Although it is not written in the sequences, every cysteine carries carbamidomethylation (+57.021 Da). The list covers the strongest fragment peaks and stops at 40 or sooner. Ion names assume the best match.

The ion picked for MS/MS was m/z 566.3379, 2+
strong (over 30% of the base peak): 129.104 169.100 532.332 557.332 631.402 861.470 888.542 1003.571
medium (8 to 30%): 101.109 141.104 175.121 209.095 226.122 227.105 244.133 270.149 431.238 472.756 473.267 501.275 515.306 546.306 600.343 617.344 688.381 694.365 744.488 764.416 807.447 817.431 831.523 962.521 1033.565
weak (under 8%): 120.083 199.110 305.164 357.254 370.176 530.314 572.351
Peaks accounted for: 175.121 is y1; 532.332 is y4; 631.402 is y5; 744.488 is y6; 831.523 is y7; 888.542 is y8; 1003.571 is y9; 244.133 is b2; 501.275 is b5; 600.343 is b6; 305.164 is y2-NH3; 515.306 is y4-NH3; 226.122 is b2-H2O; 227.105 is b2-NH3; 370.176 is b4-H2O; 101.109 is a1; 572.351 is a6; 557.332 is parent-H2O(2+); 120.083 is immonium F
Peptide call: KDGSIVPIFR 0.99
Modifications: none | Mass error: +14.5 ppm | Intensity explained: 58% | Measured neutral mass: 1130.661 Da
Likely also present: VTHIENLAEAASNIGR/3 at m/z 565.64, with 546.306 is y5; 617.344 is y6; 688.381 is y7; 694.365 is b6; 807.447 is b7; 817.431 is y8

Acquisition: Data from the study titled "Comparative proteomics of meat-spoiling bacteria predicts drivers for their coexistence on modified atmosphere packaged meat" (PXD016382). Sample details: material: bacterial cells; medium: meat simulation medium; time: exponential growth phase. Digestion was done with trypsin. Mass spectrometer Q Exactive HF-X, fragmentation HCD.